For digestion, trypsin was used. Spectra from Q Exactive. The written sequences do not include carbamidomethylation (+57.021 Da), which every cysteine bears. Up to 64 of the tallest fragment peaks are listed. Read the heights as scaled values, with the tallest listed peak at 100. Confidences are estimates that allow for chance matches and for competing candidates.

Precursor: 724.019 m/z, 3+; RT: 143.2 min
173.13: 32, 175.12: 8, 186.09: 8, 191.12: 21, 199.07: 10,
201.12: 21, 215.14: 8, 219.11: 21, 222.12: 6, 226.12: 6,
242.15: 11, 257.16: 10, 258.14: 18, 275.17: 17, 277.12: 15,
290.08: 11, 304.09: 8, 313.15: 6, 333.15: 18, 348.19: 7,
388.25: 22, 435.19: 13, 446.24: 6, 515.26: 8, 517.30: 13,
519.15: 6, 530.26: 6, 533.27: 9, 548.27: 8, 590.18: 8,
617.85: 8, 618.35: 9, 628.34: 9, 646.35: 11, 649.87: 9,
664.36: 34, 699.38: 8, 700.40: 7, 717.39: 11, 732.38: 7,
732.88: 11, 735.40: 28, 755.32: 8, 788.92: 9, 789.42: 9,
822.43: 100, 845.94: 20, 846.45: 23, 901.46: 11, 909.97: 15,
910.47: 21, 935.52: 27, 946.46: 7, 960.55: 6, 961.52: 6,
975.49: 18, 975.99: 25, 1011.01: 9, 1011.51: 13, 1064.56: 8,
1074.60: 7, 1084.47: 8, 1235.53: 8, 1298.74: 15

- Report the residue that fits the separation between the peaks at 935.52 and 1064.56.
  The gap equals 129.04 and corresponds to glutamate (E), which has a residue mass of 129.04.

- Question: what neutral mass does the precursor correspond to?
  2169.035 Da, calculated as (m/z − 1.00728) × 3.

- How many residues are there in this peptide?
  20 residues long.

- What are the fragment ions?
  275.17 y2, 388.25 y3, 517.30 y4, 664.36 y5, 735.40 y6, 822.43 y7, 935.52 y8, 1064.56 y9, 201.12 b2, 348.19 b3, 533.27 b5, 646.35 b6, 717.39 b7, 946.46 b10, 1235.53 b12, 257.16 y2-H2O, 258.14 y2-NH3, 515.26 b5-H2O, 628.34 b6-H2O, 699.38 b7-H2O, 173.13 a2, 186.09 int GQ, 191.12 int AF-CO, 219.11 int AF, 242.15 int QL, 277.12 int FE, 290.08 int CE, 333.15 int FGQ, 435.19 int SAFE, 446.24 int LFGQ

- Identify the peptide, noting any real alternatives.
  SLFGQLAGGDCEISAFELQK
How sure: confident, 99%

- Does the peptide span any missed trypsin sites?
  No, none.

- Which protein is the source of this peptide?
  Calpain-2 catalytic subunit (CAPN2, A0A671TFU1), residues 533 to 552.